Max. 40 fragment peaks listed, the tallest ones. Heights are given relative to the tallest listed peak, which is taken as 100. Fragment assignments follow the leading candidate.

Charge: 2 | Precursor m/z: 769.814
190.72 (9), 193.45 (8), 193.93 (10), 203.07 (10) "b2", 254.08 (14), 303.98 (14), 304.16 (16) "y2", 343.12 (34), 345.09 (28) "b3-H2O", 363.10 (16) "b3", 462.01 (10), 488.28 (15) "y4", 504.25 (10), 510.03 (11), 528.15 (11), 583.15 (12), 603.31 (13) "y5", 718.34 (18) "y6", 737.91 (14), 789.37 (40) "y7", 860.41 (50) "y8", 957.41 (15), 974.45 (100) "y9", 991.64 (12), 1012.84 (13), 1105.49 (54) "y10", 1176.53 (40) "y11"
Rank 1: DSC(+57.02)AMNAADDLAER
Probability: 99%
Chemical formula: C58H95N19O26S2
Monoisotopic mass: 1537.6137 Da
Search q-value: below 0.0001
From protein: chitin synthase (CTHT_0030070, G0S3N9)
Order not shown by the fragments: D1-S2, L11-A12, E13-R14

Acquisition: Sampled organism(s): Thermochaetoides thermophila. Recorded for this sample: material: purified mitochondrial complex I. Cleavage enzyme: trypsin. Acquired on Orbitrap Fusion Lumos with HCD.